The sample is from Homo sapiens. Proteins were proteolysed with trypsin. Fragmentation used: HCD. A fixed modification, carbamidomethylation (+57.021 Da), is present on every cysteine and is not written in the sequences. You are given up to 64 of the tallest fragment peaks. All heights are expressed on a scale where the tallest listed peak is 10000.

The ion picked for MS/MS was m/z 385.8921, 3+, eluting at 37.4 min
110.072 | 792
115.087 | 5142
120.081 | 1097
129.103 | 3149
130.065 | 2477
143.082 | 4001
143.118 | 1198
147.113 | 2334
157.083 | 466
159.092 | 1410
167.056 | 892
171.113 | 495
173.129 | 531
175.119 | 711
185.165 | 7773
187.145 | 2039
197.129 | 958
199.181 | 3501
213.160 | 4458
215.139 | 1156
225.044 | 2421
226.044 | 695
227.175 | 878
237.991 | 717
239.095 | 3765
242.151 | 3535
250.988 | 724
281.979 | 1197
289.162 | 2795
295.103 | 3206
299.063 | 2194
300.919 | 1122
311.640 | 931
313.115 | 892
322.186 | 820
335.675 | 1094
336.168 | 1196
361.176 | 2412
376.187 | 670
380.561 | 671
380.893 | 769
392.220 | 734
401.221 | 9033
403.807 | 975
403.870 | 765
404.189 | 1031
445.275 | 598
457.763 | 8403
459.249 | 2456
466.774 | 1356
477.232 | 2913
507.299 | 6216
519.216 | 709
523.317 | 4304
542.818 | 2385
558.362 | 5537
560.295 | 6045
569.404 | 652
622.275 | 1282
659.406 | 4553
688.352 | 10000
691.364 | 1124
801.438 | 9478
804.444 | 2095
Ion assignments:
ion	m/z
y(1) +R	175.119
y(2) +F	322.186
y(3) +H	459.249
y(4) +T	560.295
y(5) +Q	688.352
y(6) +I	801.438
y(6)^2+	401.221
y(7)^2+ +I	457.763
y(8)^2+ +V	507.299
y(9)^2+ +A	542.818
b(2) +AA	143.082
b(3) +V	242.151
y(5)-H2O^2+	335.675
y(5)-NH3^2+	336.168
y(6)-H2O^2+	392.220
a(2)	115.087
int(AV-CO)	143.118
int(AV)	171.113
int(VI-CO)	185.165
int(II-CO)	199.181
int(VI)	213.160
int(II)	227.175
immonium H	110.072
immonium F	120.081
Call: AAVIIQTHFR - 0.99
Modifications: none
Theoretical neutral mass: 1154.6560 Da
Precursor neutral mass: 1154.654 Da